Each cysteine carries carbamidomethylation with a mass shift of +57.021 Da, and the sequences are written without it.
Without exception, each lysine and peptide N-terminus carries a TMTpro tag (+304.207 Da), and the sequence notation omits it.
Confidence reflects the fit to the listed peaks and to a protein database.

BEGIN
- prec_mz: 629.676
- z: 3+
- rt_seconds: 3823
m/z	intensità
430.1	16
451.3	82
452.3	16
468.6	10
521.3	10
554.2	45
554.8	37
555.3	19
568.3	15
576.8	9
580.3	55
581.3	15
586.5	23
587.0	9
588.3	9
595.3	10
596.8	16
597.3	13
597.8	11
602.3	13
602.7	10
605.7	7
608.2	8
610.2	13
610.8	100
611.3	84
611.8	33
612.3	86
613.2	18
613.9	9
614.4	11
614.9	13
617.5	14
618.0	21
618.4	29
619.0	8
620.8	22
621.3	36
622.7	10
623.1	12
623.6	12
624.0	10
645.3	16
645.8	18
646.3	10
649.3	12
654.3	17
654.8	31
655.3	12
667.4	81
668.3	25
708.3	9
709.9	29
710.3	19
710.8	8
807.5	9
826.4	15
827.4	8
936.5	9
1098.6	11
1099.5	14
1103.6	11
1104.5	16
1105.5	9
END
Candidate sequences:
1. M(ox)QQVENGLSEK | very strong
Modifications: oxidation on M1
Formula: C67[13C]14H137N17[15N]4O27S
Calculated monoisotopic mass: 1886.0065 Da
Intensity explained: 32%
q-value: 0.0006
Neutral mass: 1886.006 Da
Order taken from the database: M1-Q3, N6-G7, S9-E10
Matched peaks:
ion	m/z
y1	451.3
y3	667.4
b3	708.3
b4	807.5
b5	936.5
b7^2	554.2
b8^2	610.8
y3-H2O	649.3
y2 or b2	580.3
y9^2 or b9^2	654.3
y3 13C	668.3

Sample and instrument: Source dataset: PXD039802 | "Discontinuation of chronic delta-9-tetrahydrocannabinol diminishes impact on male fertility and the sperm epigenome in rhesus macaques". Sample from Macaca mulatta. Seminal fluid proteins digested on S-Trap micro with trypsin, labelled with TMTpro 18-plex in two plexes with pooled references; 2D reversed-phase fractionation (20 fractions), 140-min LC, Orbitrap Fusion SPS-MS3. Sample details: run type: fraction series; material: seminal fluid; mixed conditions: pre-THC, moderate THC, heavy THC and post-discontinuation samples plus pooled reference. Protease for the digest: trypsin. Analysis was carried out on Orbitrap Fusion. Expect fragment mass errors of up to 0.5 m/z.